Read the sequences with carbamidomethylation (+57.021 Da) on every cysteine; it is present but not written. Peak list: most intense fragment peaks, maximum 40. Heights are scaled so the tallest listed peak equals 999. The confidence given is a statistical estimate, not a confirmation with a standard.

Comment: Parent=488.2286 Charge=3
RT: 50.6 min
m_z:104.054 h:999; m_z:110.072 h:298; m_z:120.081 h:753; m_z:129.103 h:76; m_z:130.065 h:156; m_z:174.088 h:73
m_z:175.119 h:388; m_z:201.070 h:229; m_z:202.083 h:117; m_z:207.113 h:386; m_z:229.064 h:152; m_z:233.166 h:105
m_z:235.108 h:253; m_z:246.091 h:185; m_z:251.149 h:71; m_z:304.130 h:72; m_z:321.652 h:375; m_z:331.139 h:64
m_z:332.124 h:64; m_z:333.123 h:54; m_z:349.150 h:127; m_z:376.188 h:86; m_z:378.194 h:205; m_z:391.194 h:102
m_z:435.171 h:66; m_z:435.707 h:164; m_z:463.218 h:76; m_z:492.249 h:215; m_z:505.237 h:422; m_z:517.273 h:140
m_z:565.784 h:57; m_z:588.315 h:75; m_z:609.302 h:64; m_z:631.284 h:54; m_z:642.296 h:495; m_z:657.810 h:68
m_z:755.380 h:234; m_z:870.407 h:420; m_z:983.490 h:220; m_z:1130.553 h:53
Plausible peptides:
* MNSFLDIHNTDR | 99%
Modifications: none; Calculated mass: 1461.6671 Da; Precursor mass error: -2.1 ppm; Bonds covered: 9 of 11; Organism: Paracoccus denitrificans
Matched peaks: 104.054 imm. M, 110.072 imm. H, 120.081 imm. F, 174.088 int NS-28, 175.119 y_1, 202.083 int NS, 207.113 int SF-28, 229.064 b_2-17, 235.108 int SF, 246.091 b_2, 251.149 int IH, 321.652 y_5^2+, 331.139 int NSF-18, 333.123 b_3, 349.150 int NSF, 376.188 int FLD, 378.194 y_6^2+, 391.194 y_3, 435.707 y_7^2+, 463.218 int SFLD, 492.249 y_8^2+, 505.237 y_4, 565.784 y_9^2+, 609.302 y_10^2+, 642.296 y_5, 657.810 y_11-17^2+, 755.380 y_6, 870.407 y_7, 983.490 y_8, 1130.553 y_9

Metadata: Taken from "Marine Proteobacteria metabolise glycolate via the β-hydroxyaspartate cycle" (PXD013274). Sample from Paracoccus denitrificans PD1222. Digestion was done with trypsin. MS used: Q Exactive.